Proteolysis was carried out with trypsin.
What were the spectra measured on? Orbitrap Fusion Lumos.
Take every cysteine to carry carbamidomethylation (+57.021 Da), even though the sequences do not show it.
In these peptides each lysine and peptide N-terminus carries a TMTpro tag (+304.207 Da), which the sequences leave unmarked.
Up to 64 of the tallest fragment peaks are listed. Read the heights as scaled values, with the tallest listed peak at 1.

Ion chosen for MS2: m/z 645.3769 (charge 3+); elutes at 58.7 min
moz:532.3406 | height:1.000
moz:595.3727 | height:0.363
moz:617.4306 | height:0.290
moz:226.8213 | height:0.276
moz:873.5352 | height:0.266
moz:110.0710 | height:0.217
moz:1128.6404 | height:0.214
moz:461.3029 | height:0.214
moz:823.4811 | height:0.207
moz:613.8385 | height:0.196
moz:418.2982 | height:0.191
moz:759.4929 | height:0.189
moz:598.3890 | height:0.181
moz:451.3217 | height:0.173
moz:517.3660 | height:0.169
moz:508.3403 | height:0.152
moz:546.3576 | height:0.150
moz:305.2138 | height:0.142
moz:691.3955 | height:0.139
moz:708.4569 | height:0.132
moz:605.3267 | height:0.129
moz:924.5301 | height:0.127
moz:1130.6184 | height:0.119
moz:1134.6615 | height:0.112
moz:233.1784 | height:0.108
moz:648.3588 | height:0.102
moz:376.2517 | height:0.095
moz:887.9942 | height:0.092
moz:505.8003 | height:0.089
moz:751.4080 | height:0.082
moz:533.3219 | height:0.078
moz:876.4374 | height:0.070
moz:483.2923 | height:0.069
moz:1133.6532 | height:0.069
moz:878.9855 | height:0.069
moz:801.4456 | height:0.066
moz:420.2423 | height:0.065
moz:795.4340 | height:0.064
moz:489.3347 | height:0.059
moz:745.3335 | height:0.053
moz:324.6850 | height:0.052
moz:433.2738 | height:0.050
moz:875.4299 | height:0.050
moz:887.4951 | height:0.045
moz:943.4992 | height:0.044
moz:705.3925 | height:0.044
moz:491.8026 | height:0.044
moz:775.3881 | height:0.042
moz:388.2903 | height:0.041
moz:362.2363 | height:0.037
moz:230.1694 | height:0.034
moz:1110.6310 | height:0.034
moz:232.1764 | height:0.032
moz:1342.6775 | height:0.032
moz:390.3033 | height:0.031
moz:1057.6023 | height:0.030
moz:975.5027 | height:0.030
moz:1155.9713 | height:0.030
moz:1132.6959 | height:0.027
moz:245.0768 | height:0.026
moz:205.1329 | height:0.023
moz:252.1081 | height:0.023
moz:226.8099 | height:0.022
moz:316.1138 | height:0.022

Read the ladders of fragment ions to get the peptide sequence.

The 3+ precursor at m/z 645.3769 corresponds to a neutral mass of 1933.109 Da.

Starting from water plus a proton (19.018), the y series reads from the C-terminus:
y1 451.3217: +432.3039 = K(+304.21)
y2 508.3403: +57.0186 = G
y3 595.3727: +87.0324 = S
y4 708.4569: +113.0842 = L/I
y5 823.4811: +115.0242 = D
y6 924.5301: +101.0490 = T
Whole peptide (MH+) minus the last y ion: 1009.59 = an unread stretch

b ions in order from the N-terminus, measured from a proton (1.007):
b1 418.2982: +417.2909 = L/I with the terminal +304.21
b2 517.3660: +99.0678 = V
b4 759.4929: +242.1269 = a gap that could be E + L/I
b5 873.5352: +114.0423 = N

Between the cleavages of b 873.5352 and y 924.5301, by the precursor mass: 137.06 = H

Partial sequence: LV[gap 242.1269]NHTDLSGK. L = Leu or Ile.

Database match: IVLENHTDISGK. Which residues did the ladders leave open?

Gap 242.1269 -> LE (242.127)
Calculated mass 1933.113 Da; observed 1933.109 Da.

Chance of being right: 99%
Peak identities: 110.0710 = imm. H; 305.2138 = cleaved tag; 390.3033 = a1; 418.2982 = b1; 451.3217 = y1; 505.8003 = b6 2+; 508.3403 = y2; 517.3660 = b2; 595.3727 = y3; 605.3267 = b8-NH3 2+; 613.8385 = b8 2+; 708.4569 = y4; 759.4929 = b4; 823.4811 = y5; 873.5352 = b5; 924.5301 = y6